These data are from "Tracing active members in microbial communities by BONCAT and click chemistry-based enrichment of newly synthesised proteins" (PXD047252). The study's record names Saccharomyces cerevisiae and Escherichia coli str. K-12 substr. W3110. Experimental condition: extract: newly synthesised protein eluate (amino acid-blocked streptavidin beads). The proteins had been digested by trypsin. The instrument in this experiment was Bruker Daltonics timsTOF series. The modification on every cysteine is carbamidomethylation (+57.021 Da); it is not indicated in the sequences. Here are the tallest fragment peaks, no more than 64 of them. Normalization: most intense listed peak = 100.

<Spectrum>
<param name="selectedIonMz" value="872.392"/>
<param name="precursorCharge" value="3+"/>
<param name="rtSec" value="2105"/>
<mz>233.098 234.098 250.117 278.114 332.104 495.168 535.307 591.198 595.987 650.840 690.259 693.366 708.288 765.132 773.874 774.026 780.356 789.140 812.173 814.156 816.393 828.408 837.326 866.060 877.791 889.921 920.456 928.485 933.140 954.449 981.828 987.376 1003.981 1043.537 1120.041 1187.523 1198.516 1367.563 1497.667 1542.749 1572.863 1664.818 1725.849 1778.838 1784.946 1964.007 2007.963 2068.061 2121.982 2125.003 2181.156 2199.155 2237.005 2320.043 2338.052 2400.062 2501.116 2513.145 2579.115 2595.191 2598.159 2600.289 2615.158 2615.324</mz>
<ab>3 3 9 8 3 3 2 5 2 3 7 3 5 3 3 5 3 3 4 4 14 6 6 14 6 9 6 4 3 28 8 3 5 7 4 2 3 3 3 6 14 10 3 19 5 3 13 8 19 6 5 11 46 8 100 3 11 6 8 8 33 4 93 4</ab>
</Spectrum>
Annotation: 535.307: y_10 2+ | 816.393: y_15 2+ | 1778.838: y_16 | 889.921: y_16 2+ | 954.449: y_17 2+ | 1003.981: y_18 2+ | 2121.982: y_19 | 2237.005: y_20 | 2338.052: y_21 | 2501.116: y_22 | 278.114: b_2 | 708.288: b_6 | 837.326: b_7 | 2320.043: y_21-H2O | 591.198: b_5-H2O | 250.117: a_2 | 2615.158: prec | 495.168: int YTDD
Matches:
* NYTDDVEFSCEDAGRTPIADLAR 0.90
PTMs: only the fixed ones; Calculated monoisotopic mass: 2614.1606 Da; Intensity explained: 59%; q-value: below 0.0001; Protein match: 2-isopropylmalate synthase (leuA, Q8X9Z8); Position in protein: 131-153; Measured neutral mass: 2614.154 Da; Order taken from the database: S9-A13, G14-R23